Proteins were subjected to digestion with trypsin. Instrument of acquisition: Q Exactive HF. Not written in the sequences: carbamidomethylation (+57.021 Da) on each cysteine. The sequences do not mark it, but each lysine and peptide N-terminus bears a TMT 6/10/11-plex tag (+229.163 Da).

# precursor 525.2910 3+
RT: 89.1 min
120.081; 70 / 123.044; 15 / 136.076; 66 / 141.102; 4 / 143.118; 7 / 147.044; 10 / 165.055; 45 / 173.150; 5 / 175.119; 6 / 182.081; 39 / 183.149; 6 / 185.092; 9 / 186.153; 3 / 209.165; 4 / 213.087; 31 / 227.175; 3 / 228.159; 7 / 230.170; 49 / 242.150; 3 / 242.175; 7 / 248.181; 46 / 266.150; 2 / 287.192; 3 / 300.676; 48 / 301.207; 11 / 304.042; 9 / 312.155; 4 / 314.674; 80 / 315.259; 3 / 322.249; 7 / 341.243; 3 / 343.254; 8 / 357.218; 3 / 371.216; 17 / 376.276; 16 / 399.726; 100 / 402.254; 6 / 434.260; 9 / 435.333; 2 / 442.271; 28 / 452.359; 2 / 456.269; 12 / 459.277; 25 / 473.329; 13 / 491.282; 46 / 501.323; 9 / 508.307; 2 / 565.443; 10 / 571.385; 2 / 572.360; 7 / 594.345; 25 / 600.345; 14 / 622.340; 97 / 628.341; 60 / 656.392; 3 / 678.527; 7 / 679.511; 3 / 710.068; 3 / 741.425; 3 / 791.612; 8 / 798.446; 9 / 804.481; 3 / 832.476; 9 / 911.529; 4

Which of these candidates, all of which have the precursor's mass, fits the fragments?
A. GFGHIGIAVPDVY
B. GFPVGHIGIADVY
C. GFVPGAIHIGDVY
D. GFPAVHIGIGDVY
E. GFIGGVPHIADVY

A = GFGHIGIAVPDVY. Matched ions (b and y): 12 for A, 3 for B, 3 for C, 3 for D and 3 for E.

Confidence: confident, 99%
Fragment ions: 399.726 b(6)^2+, 314.674 b(4)^2+, 120.081 Imm-F, 136.076 Imm-Y, 628.341 b(4), 230.170 whole tag, 491.282 b(3), 182.081 y(1), 213.087 internal PD, 371.216 b(5)^2+, 600.345 a(4), 456.269 b(7)^2+, 798.446 b(6), 434.260 b(2), 185.092 internal PD-CO, 911.529 b(7), 312.155 internal VPD, 741.425 b(5), 242.150 internal GIA, 287.192 b(1)